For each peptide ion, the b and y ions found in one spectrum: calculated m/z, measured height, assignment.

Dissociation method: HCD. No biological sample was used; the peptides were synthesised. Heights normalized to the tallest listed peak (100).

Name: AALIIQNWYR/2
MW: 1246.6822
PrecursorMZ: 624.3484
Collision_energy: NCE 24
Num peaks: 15
143.081 7 b2
175.119 18 y1
256.166 66 b3
338.182 11 y2
369.250 46 b4
440.227 9 y6²⁺
482.334 8 b5
496.769 9 y7²⁺
524.262 9 y3
553.311 22 y8²⁺
638.305 20 y4
766.363 60 y5
879.447 100 y6
992.531 49 y7
1105.615 6 y8

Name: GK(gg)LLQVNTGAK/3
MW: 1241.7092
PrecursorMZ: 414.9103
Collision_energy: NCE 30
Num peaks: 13
147.113 52 y1
218.150 10 y2
263.671 5 b4²⁺
275.171 40 y3
300.167 43 b2
376.219 45 y4
413.251 100 b3
490.262 87 y5
526.335 28 b4
589.330 95 y6
654.393 29 b5
717.389 65 y7
830.473 15 y8

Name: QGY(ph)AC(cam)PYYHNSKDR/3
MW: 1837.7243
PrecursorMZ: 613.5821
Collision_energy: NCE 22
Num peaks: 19
175.119 5 y1
186.087 2 b2
378.691 6 y6²⁺
429.117 1 b3
460.223 7 y7²⁺
500.154 11 b4
505.273 2 y4
541.754 4 y8²⁺
590.281 100 y9²⁺
610.715 2 b9²⁺
619.316 4 y5
660.185 3 b5
670.296 19 y10²⁺
705.815 19 y11²⁺
756.375 4 y6
827.329 8 y12²⁺
832.814 3 b13²⁺
855.840 6 y13²⁺
919.438 1 y7

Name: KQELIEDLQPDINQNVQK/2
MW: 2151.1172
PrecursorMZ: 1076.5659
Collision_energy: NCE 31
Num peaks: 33
147.113 4 y1
257.161 20 b2
275.171 14 y2
374.240 8 y3
386.203 12 b3
488.283 17 y4
499.287 18 b4
612.372 27 b5
616.341 9 y5
730.384 25 y6
741.414 14 b6
832.928 2 b14²⁺
843.468 17 y7
856.441 23 b7
889.950 2 b15²⁺
939.484 2 b16²⁺
958.495 4 y8
969.525 20 b8
1003.513 1 b17²⁺
1055.548 100 y9
1097.584 47 b9
1183.607 11 y10
1296.691 13 y11
1309.663 5 b11
1411.718 12 y12
1422.747 6 b12
1536.790 2 b13
1540.760 16 y13
1653.844 8 y14
1664.849 2 b14
1766.928 3 y15
1877.960 2 b16
1895.971 3 y16

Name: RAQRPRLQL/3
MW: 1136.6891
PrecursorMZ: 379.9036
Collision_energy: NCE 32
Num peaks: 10
132.102 100 y1
228.146 39 b2
256.656 54 b4²⁺
356.204 37 b3
383.233 20 b6²⁺
439.775 90 b7²⁺
455.783 12 y7²⁺
491.301 56 y8²⁺
609.358 29 b5
626.398 68 y5

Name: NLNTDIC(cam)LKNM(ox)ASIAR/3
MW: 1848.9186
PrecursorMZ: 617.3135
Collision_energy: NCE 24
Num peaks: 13
228.134 27 b2
342.177 3 b3
446.272 3 y4
453.745 3 y8²⁺
517.309 3 y5
590.302 14 y10²⁺
646.844 11 y11²⁺
704.358 19 y12²⁺
754.882 30 y13²⁺
778.388 5 y7
802.892 11 b14²⁺
811.903 100 y14²⁺
868.445 5 y15²⁺

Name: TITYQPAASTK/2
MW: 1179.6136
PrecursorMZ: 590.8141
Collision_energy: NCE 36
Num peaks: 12
147.113 4 y1
215.139 38 b2
248.160 5 y2
316.187 9 b3
335.193 15 y3
406.230 19 y4
477.267 7 y5
574.320 100 y6
702.378 6 y7
775.398 1 b7
865.441 11 y8
966.489 35 y9